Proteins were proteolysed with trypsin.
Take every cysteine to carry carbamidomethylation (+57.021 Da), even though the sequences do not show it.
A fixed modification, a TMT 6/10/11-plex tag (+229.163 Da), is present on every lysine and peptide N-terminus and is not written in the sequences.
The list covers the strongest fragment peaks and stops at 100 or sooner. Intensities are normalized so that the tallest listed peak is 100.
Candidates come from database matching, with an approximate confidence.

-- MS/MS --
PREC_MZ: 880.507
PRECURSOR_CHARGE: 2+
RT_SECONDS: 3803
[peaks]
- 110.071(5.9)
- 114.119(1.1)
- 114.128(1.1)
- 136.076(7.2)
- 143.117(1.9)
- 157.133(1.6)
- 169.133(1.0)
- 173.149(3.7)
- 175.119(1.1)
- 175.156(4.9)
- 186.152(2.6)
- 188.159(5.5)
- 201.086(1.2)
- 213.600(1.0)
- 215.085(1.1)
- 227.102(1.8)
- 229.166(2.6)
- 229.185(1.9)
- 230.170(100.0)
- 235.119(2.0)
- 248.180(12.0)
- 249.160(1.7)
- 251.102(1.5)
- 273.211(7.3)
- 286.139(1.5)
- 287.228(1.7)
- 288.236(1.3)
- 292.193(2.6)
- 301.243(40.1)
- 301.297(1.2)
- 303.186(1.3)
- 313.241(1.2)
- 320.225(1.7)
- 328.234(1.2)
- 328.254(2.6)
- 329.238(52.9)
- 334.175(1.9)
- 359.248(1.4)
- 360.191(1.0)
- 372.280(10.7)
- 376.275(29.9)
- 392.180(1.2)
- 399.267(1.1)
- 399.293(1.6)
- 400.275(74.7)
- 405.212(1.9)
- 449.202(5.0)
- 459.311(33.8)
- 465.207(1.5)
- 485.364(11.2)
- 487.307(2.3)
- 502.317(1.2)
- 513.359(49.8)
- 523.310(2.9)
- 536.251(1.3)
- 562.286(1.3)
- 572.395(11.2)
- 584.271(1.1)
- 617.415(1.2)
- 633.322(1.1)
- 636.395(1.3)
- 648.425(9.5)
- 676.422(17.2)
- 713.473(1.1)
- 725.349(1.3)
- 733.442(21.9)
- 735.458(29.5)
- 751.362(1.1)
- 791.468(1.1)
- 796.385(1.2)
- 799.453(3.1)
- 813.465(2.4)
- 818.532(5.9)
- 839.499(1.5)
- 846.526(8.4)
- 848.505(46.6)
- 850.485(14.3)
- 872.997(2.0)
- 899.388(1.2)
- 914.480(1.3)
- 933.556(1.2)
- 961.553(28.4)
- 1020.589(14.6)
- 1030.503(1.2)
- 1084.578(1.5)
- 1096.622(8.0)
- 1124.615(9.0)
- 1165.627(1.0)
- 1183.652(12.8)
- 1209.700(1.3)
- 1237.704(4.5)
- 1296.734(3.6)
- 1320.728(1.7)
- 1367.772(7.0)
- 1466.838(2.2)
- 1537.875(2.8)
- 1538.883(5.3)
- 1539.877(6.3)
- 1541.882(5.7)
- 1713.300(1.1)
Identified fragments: imm(Y) 136.076, whole tag 230.170, GID internal 286.139, a1+ 301.243, b1+ 329.238, LYG internal 334.175, y1-NH3+ 359.248, a2+ 372.280, y1+ 376.275, IDY internal 392.180, b2+ 400.275, ALYG internal 405.212, YGID internal 449.202, y2-CH4SO+ 459.311, a3+ 485.364, b3+ 513.359, y2+ 523.310, y3-CH4SO+ 572.395, y3+ 636.395, a4+ 648.425, b4+ 676.422, b5+ 733.442, y4-CH4SO+ 735.458, y4+ 799.453, a6+ 818.532, b6+ 846.526, p-CH4SO++ 848.505, y5-CH4SO+ 850.485, y5+ 914.480, a7+ 933.556, b7+ 961.553, y7-CH4SO+ 1020.589, y7+ 1084.578, a8+ 1096.622, b8+ 1124.615, y8-CH4SO+ 1183.652, a9+ 1209.700, b9+ 1237.704, y9-CH4SO+ 1296.734, b10-CH4SO+ 1320.728, y10-CH4SO+ 1367.772
First choice: VALYGIDYLM[Oxidation]K
Confidence: secure
Modified residues: oxidation on M10
Chemical formula: C77[13C]8H136N14[15N]2O21S
Calculated monoisotopic mass: 1758.9996 Da
Intensity explained: 84%
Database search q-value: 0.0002
Observed mass: 1758.999 Da
Order taken from the database: none